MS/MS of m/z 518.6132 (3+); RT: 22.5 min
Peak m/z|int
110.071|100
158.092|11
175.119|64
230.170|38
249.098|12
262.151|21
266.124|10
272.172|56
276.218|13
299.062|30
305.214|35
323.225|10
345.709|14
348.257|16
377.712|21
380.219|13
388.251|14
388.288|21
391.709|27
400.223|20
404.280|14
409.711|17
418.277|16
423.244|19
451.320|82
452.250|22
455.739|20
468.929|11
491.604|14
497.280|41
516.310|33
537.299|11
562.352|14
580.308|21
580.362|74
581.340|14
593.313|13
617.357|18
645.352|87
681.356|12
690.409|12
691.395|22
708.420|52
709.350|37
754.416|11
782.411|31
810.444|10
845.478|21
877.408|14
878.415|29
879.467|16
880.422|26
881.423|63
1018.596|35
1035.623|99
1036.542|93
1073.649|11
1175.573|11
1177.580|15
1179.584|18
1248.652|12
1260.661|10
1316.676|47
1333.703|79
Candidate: [TMTpro]-M[Oxidation]QEHQEK[TMTpro] (prob. 0.99)
PTMs: a TMTpro tag on the N-terminus, oxidation on M1 and a TMTpro tag on K7
Chemical formula: C53[13C]14H110N14[15N]4O21S
Mass error: +0.8 ppm
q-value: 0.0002
Protein: Inositol 1,4,5-trisphosphate receptor-interacting protein (Itprip, Q3TNL8)
Residues: 41-47
Measured neutral mass: 1552.818 Da
Stretches of unproven order: none
Labelled peaks:
110.071  immonium H
305.214  cleaved tag
345.709  y3-H2O^2
423.244  y4^2
451.320  y1
452.250  b1
497.280  parent-CH4SO^3
516.310  b2-CH4SO
562.352  y2-H2O
580.308  b2
580.362  y2
645.352  b3-CH4SO
681.356  a3
690.409  y3-H2O
691.395  y3-NH3
708.420  y3
709.350  b3
782.411  b4-CH4SO
845.478  y4

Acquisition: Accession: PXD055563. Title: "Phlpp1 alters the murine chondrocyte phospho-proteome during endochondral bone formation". The sample was obtained from Mus musculus. Digestion enzyme: trypsin. Spectra were acquired on Orbitrap Fusion Lumos.